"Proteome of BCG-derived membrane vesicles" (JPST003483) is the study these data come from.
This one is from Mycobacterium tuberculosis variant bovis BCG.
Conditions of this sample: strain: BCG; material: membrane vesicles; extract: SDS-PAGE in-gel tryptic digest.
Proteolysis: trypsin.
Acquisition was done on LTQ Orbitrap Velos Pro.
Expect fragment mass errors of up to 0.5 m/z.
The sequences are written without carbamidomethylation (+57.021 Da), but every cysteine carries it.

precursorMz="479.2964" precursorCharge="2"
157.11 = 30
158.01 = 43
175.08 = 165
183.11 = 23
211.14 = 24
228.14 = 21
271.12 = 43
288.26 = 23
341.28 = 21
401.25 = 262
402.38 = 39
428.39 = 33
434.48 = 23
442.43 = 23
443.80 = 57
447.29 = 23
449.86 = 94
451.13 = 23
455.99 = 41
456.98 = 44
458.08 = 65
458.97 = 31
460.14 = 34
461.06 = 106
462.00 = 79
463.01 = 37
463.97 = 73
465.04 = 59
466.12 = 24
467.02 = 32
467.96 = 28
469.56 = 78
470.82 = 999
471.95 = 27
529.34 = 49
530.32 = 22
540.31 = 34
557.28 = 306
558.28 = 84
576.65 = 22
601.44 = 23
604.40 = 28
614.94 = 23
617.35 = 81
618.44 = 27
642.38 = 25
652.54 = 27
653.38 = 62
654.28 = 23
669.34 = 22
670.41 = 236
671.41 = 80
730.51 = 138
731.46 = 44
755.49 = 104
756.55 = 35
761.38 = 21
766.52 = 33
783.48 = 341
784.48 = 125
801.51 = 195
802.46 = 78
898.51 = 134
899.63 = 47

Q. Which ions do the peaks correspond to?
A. y1 +R = 175.08, y2 +L = 288.26, y3 +L = 401.25, y5 +SE = 617.35, y6 +I = 730.51, y7 +A = 801.51, b2 +RA = 228.14, b3 +I = 341.28, b4 +S = 428.39, b5 +E = 557.28, b6 +L = 670.41, b7 +L = 783.48, y1-H2O = 157.11, b2-NH3 = 211.14, b5-NH3 = 540.31, b6-NH3 = 653.38, b7-NH3 = 766.52, a5 = 529.34, a6 = 642.38, a7 = 755.49, y3 isotope = 402.38, b5 isotope = 558.28, y5 isotope = 618.44, b6-NH3 isotope = 654.28, b6 isotope = 671.41, y6 isotope = 731.46, y7 isotope = 802.46

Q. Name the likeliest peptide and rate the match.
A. RAISELLR
Probability correct: 0.90
Other candidates: RALSELLR - 0.10
These differ only by I and L, which have the same mass.

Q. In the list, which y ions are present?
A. y1, y2, y3, y5, y6 and y7.

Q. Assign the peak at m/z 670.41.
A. Ion b6 is the peak at m/z 670.41: the first 6 residues (RAISEL), charge 1+.

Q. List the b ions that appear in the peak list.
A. b2, b3, b4, b5, b6 and b7.